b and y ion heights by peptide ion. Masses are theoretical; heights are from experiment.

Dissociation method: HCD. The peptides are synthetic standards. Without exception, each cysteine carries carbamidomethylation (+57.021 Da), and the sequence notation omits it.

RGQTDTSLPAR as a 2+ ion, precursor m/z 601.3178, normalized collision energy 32
1045.527, 260 (y10)
1027.517, 270 (b10)
988.506, 40 (y9)
956.480, 20 (b9)
860.447, 210 (y8)
859.427, 549 (b8)
759.400, 70 (y7)
746.343, 150 (b7)
659.311, 30 (b6)
644.373, 999 (y6)
558.263, 849 (b5)
543.325, 50 (y5)
478.743, 10 (b9++)
456.293, 50 (y4)
443.236, 30 (b4)
343.209, 160 (y3)
342.188, 20 (b3)
246.156, 20 (y2)
214.130, 20 (b2)
175.119, 559 (y1)

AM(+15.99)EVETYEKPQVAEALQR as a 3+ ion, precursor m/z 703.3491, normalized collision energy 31
1268.696, 60 (y11)
1139.653, 90 (y10)
1011.558, 999 (y9)
945.484, 220 (y16++)
914.505, 60 (y8)
880.963, 110 (y15++)
831.428, 160 (y14++)
786.447, 120 (y7)
766.907, 140 (y13++)
716.383, 50 (y12++)
687.378, 160 (y6)
634.852, 30 (y11++)
616.341, 60 (y5)
576.233, 10 (b5)
570.330, 120 (y10++)
506.283, 80 (y9++)
487.299, 70 (y4)
447.191, 50 (b4)
348.122, 260 (b3)
303.178, 20 (y2)
219.080, 270 (b2)
175.119, 50 (y1)

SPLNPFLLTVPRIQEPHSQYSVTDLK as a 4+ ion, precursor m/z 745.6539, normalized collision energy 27
1284.695, 15 (y22++)
1274.638, 15 (y11)
1236.168, 29 (y21++)
1162.634, 103 (y20++)
1106.092, 132 (y19++)
1049.550, 162 (y18++)
1040.526, 103 (y9)
999.026, 44 (y17++)
953.494, 29 (y8)
949.492, 103 (y16++)
932.508, 59 (y24+++)
907.473, 147 (b24+++)
894.813, 279 (y23+++)
882.508, 15 (b8)
856.799, 999 (y22+++)
853.485, 132 (b15++)
825.435, 88 (y7)
824.448, 103 (y21+++)
775.425, 73 (y20+++)
769.424, 29 (b7)
737.730, 73 (y19+++)
700.036, 44 (y18+++)
666.353, 15 (y17+++)
662.372, 29 (y6)
647.363, 29 (b17+++)
637.822, 529 (y11++)
589.296, 15 (y10++)
509.272, 15 (b5)
476.271, 15 (y4)
413.221, 103 (y7++)
412.219, 543 (b4)
375.224, 15 (y3)
298.176, 264 (b3)
260.197, 529 (y2)
185.092, 250 (b2)
147.113, 118 (y1)

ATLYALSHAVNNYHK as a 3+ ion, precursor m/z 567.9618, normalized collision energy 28
1069.517, 40 (y9)
982.485, 40 (y8)
857.452, 20 (b8)
845.426, 80 (y7)
815.920, 70 (y14++)
774.389, 50 (y6)
765.397, 649 (y13++)
709.857, 120 (b13++)
708.855, 999 (y12++)
675.321, 60 (y5)
628.325, 60 (b12++)
627.323, 569 (y11++)
591.804, 180 (y10++)
535.262, 140 (y9++)
491.746, 80 (y8++)
449.239, 10 (b4)
447.235, 10 (y3)
429.229, 10 (b8++)
286.176, 20 (b3)
284.172, 50 (y2)
173.092, 220 (b2)
147.113, 70 (y1)

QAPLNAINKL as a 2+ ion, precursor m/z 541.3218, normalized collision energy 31
882.541, 999 (y8)
785.488, 120 (y7)
672.404, 350 (y6)
558.361, 140 (y5)
487.324, 130 (y4)
475.775, 80 (b9++)
441.774, 619 (y8++)
410.240, 410 (b4)
374.240, 310 (y3)
297.156, 559 (b3)
260.197, 200 (y2)
200.103, 360 (b2)
132.102, 90 (y1)

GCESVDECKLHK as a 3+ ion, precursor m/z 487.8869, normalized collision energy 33
1115.551, 22 (y9)
1028.519, 99 (y8)
929.451, 604 (y7)
814.424, 220 (y6)
685.381, 274 (y5)
622.801, 878 (y10++)
558.279, 999 (y9++)
533.202, 33 (b5)
525.351, 121 (y4)
514.763, 384 (y8++)
465.229, 461 (y7++)
434.134, 22 (b4)
407.716, 143 (y6++)
397.256, 187 (y3)
347.102, 77 (b3)
343.194, 110 (y5++)
284.172, 406 (y2)
218.059, 856 (b2)
147.113, 428 (y1)

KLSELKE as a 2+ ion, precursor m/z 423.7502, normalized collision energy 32
718.398, 583 (y6)
699.440, 125 (b6)
605.314, 791 (y5)
571.345, 333 (b5)
518.282, 83 (y4)
458.261, 208 (b4)
389.239, 458 (y3)
276.155, 999 (y2)
242.186, 791 (b2)
148.060, 666 (y1)

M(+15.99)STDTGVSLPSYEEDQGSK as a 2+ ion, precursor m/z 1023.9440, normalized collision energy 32
1596.739, 40 (y15)
1495.691, 80 (y14)
1438.670, 40 (y13)
1339.601, 330 (y12)
1252.569, 120 (y11)
1139.485, 999 (y10)
1042.432, 50 (y9)
955.400, 80 (y8)
908.403, 20 (b9)
795.319, 30 (b8)
792.337, 110 (y7)
708.287, 50 (b7)
663.294, 130 (y6)
609.218, 30 (b6)
570.246, 20 (y10++)
552.197, 50 (b5)
534.252, 120 (y5)
451.149, 110 (b4)
419.225, 150 (y4)
336.122, 40 (b3)
291.166, 40 (y3)
235.075, 170 (b2)
234.145, 20 (y2)

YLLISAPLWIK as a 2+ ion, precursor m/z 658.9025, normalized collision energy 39
1040.650, 115 (y9)
927.566, 166 (y8)
814.482, 307 (y7)
727.450, 115 (y6)
656.413, 448 (y5)
559.360, 38 (y4)
464.287, 38 (y8++)
446.276, 282 (y3)
390.239, 128 (b3)
277.155, 999 (b2)
260.197, 90 (y2)
147.113, 77 (y1)

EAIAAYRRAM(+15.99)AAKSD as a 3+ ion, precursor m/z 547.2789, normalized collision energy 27
755.893, 70 (y14++)
753.896, 80 (b14++)
720.375, 240 (y13++)
710.380, 999 (b13++)
709.319, 110 (y7)
663.833, 190 (y12++)
646.332, 90 (b12++)
638.281, 80 (y6)
628.314, 40 (y11++)
385.208, 30 (b4)
349.172, 70 (y3)
314.171, 80 (b3)
221.077, 490 (y2)
201.087, 170 (b2)
134.045, 200 (y1)

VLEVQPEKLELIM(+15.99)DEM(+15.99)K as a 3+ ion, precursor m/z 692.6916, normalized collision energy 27
1507.738, 50 (y12)
1281.643, 10 (y10)
1278.730, 40 (b11)
1165.646, 50 (b10)
1153.548, 60 (y9)
1040.464, 70 (y8)
1036.604, 30 (b9)
989.000, 180 (y16++)
932.458, 779 (y15++)
911.421, 130 (y7)
891.963, 60 (b15++)
867.936, 330 (y14++)
818.402, 130 (y13++)
798.337, 160 (y6)
754.373, 999 (y12++)
705.846, 30 (y11++)
685.253, 210 (y5)
641.325, 60 (y10++)
639.869, 20 (b11++)
583.327, 30 (b10++)
577.278, 10 (y9++)
569.329, 130 (b5)
538.218, 70 (y4)
518.805, 10 (b9++)
456.214, 30 (y7++)
441.271, 130 (b4)
423.191, 50 (y3)
399.672, 50 (y6++)
342.202, 470 (b3)
294.148, 70 (y2)
213.160, 609 (b2)
147.113, 20 (y1)

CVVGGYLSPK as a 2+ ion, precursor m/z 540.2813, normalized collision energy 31
919.525, 50 (y9)
820.456, 999 (y8)
721.388, 529 (y7)
664.366, 80 (y6)
607.345, 30 (y5)
444.282, 50 (y4)
359.175, 80 (b3)
331.198, 170 (y3)
260.106, 509 (b2)
244.166, 230 (y2)
147.113, 30 (y1)